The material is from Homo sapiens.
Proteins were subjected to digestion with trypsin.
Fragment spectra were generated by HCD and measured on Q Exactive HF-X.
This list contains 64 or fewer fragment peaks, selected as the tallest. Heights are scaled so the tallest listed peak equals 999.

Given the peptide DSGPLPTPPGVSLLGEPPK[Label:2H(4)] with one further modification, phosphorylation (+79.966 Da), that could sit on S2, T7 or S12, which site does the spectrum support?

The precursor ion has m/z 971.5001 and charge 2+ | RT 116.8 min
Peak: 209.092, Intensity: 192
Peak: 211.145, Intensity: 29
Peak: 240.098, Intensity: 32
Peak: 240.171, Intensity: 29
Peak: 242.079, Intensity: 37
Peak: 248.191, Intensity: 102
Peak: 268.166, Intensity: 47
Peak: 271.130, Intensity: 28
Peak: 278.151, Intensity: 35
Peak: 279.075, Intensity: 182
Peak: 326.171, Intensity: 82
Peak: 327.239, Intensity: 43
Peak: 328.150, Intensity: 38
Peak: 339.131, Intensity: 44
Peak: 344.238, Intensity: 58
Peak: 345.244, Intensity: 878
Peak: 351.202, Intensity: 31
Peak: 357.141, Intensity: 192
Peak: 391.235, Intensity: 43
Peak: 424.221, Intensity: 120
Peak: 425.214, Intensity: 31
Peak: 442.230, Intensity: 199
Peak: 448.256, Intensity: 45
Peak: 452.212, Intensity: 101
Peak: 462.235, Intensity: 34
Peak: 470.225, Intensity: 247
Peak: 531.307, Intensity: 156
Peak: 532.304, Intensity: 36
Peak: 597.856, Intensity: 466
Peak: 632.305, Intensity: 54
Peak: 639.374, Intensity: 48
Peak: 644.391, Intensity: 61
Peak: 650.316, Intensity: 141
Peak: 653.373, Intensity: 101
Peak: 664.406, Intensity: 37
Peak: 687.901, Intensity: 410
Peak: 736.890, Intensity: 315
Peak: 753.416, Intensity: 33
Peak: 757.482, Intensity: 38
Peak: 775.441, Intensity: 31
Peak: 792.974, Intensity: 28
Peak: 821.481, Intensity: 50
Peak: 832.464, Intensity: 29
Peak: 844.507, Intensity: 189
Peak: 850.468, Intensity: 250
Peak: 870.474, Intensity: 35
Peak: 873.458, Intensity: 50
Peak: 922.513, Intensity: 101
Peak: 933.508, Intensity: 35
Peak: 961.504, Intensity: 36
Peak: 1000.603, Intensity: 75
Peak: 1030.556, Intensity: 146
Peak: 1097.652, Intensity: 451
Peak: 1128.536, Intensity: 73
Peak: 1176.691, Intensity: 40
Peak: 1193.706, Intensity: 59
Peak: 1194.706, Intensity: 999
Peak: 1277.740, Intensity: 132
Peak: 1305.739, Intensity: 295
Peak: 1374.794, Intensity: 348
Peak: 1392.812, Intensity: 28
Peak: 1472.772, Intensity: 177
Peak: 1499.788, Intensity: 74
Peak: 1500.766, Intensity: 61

There is a fit between b4 at 357.141, b5 at 470.225 and y14²⁺ at 736.890 and T7, and none between b4 at 357.141, b5 at 470.225 and y14²⁺ at 736.890 and S2. With the modification on T7 there is a fit to y12²⁺ at 597.856, y11 at 1097.652 and y12 at 1194.706; with it on S12 there is not. So it is T7: DSGPLPT[Phospho]PPGVSLLGEPPK[Label:2H(4)].

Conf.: 0.99
Labelled peaks: 1194.706 (y12) | 345.244 (y3) | 597.856 (y12²⁺) | 1097.652 (y11) | 687.901 (y14-H3PO4²⁺) | 1374.794 (y14-H3PO4) | 736.890 (y14²⁺) | 470.225 (b5) | 442.230 (a5) | 357.141 (b4) | 844.507 (y8) | 279.075 (int PT[Phospho]) | 1472.772 (y14) | 531.307 (y5) | 650.316 (b7-H3PO4) | 1277.740 (y13-H3PO4) | 248.191 (y2) | 922.513 (precursor-H3PO4²⁺) | 452.212 (b5-H2O) | 1000.603 (y10) | 1499.788 (b16-H3PO4) | 644.391 (y6) | 821.481 (y17-H3PO4²⁺) | 639.374 (y13-H3PO4²⁺) | 268.166 (int GPL) | 339.131 (b4-H2O) | 1176.691 (y12-H2O) | 757.482 (y7) | 242.079 (b3-H2O) | 870.474 (y17²⁺) | 351.202 (int PPGV) | 211.145 (int PL) | 792.974 (y16-H3PO4²⁺)